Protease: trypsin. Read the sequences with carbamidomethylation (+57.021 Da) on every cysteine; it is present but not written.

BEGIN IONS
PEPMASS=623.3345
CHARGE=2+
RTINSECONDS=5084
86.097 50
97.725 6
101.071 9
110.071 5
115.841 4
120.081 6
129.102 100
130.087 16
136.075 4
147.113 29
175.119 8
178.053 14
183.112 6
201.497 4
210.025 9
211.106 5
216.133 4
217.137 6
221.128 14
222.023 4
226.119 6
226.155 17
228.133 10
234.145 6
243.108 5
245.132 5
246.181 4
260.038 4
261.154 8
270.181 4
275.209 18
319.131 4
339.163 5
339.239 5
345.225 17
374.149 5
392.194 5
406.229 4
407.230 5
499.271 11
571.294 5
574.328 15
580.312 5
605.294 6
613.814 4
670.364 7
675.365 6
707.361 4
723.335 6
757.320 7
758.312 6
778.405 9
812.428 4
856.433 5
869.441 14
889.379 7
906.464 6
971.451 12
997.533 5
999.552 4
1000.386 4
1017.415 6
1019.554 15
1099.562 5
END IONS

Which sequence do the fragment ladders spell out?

The precursor ion (m/z 623.3345, charge 2+) has a neutral mass of 1244.654 Da.

y fragments, read from the C-terminus, starting with one water and one proton (19.018):
y1 147.113: +128.095 = K
y2 275.209: +128.096 = K
y ion 675.365: +400.156 = an unresolved gap
y ion 812.428: +137.063 = H
y ion 869.441: +57.013 = G
y ion 997.533: +128.092 = K
Last y ion to whole peptide (MH+): 248.13 = a gap consistent with F + T

b ladder from the N-terminus, baseline proton = 1.007:
b ion 571.294: +570.287 = an unresolved gap
b ion 670.364: +99.070 = V
b ion 856.433: +186.069 = a gap consistent with W, or A + D, or E + G
b ion 971.451: +115.018 = D
b ion 1099.562: +128.111 = K
Final b -> MH+ less water: 128.09 = K

Reading, N- to C-terminus: <gap 248.13>KGHV<gap 186.069>DKK (unresolved stretches are given as masses).

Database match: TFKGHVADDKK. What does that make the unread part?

248.13 Da is TF, whose residues add up to 248.116.
186.069 Da is AD, whose residues add up to 186.064.
Total: 1244.651 Da calculated, 1244.654 Da from the precursor.

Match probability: 0.99
Identified fragments: immonium H (110.07) | immonium F (120.08) | y1-18 (129.10) | y1-17 (130.09) | y1 (147.11) | a2 (221.13) | y2 (275.21) | y9^2 (499.27) | b5 (571.29) | b6 (670.36) | y6 (675.37) | y7 (812.43) | b8 (856.43) | y8 (869.44) | b9 (971.45) | y9 (997.53) | b10 (1099.56)